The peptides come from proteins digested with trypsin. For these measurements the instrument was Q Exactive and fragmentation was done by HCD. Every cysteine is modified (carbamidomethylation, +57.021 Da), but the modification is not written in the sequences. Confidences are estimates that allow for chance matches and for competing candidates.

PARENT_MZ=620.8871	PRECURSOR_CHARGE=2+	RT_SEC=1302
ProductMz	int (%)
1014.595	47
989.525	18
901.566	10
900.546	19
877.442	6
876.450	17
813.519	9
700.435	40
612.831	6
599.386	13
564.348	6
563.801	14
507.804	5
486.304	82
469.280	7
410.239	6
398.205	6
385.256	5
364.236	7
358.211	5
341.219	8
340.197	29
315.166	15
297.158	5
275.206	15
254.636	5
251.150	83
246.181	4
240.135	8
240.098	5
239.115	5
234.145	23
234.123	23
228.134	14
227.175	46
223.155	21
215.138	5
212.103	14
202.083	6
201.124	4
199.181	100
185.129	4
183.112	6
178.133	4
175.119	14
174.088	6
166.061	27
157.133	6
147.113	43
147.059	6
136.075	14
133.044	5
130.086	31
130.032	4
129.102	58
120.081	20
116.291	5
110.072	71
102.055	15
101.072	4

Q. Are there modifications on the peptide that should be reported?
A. The answer is no.

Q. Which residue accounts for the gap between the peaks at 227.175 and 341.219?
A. The gap equals 114.044 and corresponds to asparagine (N), which has a residue mass of 114.043.

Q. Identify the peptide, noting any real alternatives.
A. ILNSLTLPNKK
Estimated confidence: confident, 99%

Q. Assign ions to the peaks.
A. y1-H2O = 129.10, y1-NH3 = 130.09, y1 = 147.11, NS-CO internal = 174.09, SL-H2O internal = 183.11, a2 = 199.18, SL internal = 201.12, NS internal = 202.08, PN internal = 212.10, LT internal = 215.14, b2 = 227.18, LN internal = 228.13, y2 = 275.21, LNS-H2O internal = 297.16, LNS internal = 315.17, PNK internal = 340.20, b3 = 341.22, b4-H2O = 410.24, y4-NH3 = 469.28, y4 = 486.30, y9(2+) = 507.80, y10(2+) = 564.35, y5 = 599.39, y6 = 700.44, y7 = 813.52, y8 = 900.55, y9 = 1014.60

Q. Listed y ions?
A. y1, y2, y4, y5, y6, y7, y8, y9 and y10.